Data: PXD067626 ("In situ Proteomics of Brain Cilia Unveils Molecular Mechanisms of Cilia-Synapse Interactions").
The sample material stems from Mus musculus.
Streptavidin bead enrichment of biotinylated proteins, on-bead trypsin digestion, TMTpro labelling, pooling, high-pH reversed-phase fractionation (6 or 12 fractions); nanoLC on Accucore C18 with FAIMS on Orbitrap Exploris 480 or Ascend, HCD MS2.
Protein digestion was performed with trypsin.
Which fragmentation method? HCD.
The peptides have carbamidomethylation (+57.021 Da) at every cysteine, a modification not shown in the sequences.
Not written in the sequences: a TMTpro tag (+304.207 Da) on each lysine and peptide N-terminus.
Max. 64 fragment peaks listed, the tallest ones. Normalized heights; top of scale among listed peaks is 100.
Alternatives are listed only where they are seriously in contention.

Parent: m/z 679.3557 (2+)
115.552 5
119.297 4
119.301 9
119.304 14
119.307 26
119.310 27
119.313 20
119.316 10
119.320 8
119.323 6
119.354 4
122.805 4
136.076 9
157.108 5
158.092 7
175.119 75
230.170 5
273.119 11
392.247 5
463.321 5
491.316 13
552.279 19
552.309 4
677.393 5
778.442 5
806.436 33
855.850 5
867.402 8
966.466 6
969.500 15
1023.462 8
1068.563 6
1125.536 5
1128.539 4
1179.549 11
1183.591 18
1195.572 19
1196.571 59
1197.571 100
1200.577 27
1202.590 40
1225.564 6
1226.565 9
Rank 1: SVWEYVDR - near certain
Formula: C56[13C]7H93N13[15N]2O18
Monoisotopic mass: 1356.6999 Da
Explained intensity: 36%
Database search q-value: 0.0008
Source protein: Myotubularin-related protein 5 (Sbf1, Q6ZPE2)
Position in protein: 1552-1559
Observed mass: 1356.697 Da
Annotation:
y1	175.119
b4	806.436
y4	552.279
b7	1183.591
b5	969.500
b2	491.316
y2-NH3	273.119
Y immonium	136.076
y6	867.402
y1-NH3	158.092
y7	966.466
b6	1068.563
b1	392.247
a2	463.321
y1-H2O	157.108
b3	677.393
a4	778.442